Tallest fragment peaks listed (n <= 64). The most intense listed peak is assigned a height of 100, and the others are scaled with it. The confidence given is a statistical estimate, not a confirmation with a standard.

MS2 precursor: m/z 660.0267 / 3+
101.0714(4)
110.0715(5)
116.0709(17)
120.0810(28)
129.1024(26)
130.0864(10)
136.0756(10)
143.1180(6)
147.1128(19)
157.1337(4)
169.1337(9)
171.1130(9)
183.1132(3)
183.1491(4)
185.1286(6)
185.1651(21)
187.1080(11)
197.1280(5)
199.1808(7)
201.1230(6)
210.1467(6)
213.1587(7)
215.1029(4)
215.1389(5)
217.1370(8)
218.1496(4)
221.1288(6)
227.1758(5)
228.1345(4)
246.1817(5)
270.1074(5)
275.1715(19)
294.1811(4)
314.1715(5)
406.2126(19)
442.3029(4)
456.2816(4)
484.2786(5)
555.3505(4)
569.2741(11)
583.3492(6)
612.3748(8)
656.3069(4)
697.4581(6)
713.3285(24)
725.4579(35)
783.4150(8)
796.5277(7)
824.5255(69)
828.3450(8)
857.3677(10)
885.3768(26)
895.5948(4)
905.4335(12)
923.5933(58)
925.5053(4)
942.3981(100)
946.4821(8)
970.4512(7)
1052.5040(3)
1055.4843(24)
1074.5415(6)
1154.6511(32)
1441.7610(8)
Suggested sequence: KLGIE[Methyl]GLVVIGGDGSYMGAK, probability 0.80 or something else, probability 0.20
Observed mass: 1977.058 Da
Ions assigned: 147.1128 -> y(1), 218.1496 -> y(2), 275.1715 -> y(3), 406.2126 -> y(4), 569.2741 -> y(5), 656.3069 -> y(6), 713.3285 -> y(7), 885.3768 -> y(9), 942.3981 -> y(10), 1055.4843 -> y(11), 555.3505 -> b(5), 612.3748 -> b(6), 725.4579 -> b(7), 824.5255 -> b(8), 923.5933 -> b(9), 129.1024 -> y(1)-H2O, 130.0864 -> y(1)-NH3, 201.1230 -> y(2)-NH3, 697.4581 -> a(7), 796.5277 -> a(8), 895.5948 -> a(9), 143.1180 -> internal LG-CO, 171.1130 -> internal LG, 185.1651 -> internal LV-CO, 213.1587 -> internal LV, 228.1345 -> internal IGG, 314.1715 -> internal GIE[Methyl], 136.0756 -> imm. Y

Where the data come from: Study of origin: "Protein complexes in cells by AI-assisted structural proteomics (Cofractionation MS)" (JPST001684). Species: Bacillus subtilis subsp. subtilis str. 168. Sample details: strain: 168. Protein digestion was performed with trypsin. Instrument of acquisition: Q Exactive.